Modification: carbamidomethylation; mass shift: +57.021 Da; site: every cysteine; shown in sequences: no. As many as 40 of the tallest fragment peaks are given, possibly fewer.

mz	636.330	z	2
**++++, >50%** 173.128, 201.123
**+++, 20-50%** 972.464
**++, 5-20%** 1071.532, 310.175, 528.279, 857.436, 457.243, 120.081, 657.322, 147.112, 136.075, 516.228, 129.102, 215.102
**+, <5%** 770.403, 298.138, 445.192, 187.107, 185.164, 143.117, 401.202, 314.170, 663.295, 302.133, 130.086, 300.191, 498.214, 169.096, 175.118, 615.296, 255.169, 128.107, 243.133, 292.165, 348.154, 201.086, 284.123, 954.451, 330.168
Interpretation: SLVDSLEAFYK
ID confidence: secure
Molecular formula: C59H90N12O19
Monoisotopic mass: 1270.6445 Da
Explained intensity: 90%
Cleavages seen: 9 of 10
Protein match: Uncharacterized protein (PHATRDRAFT_49053, B7G9C2)
Species: Phaeodactylum tricornutum
Precursor neutral mass: 1270.645 Da
Order taken from the database: S1-L2
Peaks accounted for: 120.081: immonium F, 129.102: y1-H2O, 130.086: y1-NH3, 136.075: immonium Y, 147.112: y1, 173.128: a2, 187.107: int(VD-CO), 201.086: int(EA), 201.123: b2, 215.102: int(VD), 243.133: int(LE), 284.123: int(VDS-H2O), 292.165: y2-H2O, 300.191: b3, 302.133: int(VDS), 310.175: y2, 314.170: int(LEA), 348.154: int(EAF), 401.202: int(SLEA), 445.192: int(DSLE), 457.243: y3, 528.279: y4, 657.322: y5, 770.403: y6, 857.436: y7, 954.451: y8-H2O, 972.464: y8, 1071.532: y9

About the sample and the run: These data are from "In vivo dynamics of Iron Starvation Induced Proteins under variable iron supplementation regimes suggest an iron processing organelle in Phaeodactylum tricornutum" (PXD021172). Sample from Phaeodactylum tricornutum. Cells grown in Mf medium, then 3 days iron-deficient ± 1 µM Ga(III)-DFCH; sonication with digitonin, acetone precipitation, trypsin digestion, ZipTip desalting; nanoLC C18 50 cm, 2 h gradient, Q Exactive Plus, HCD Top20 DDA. Recorded for this sample: material: cells. Proteolytic enzyme: trypsin. Acquisition instrument: Q Exactive Plus.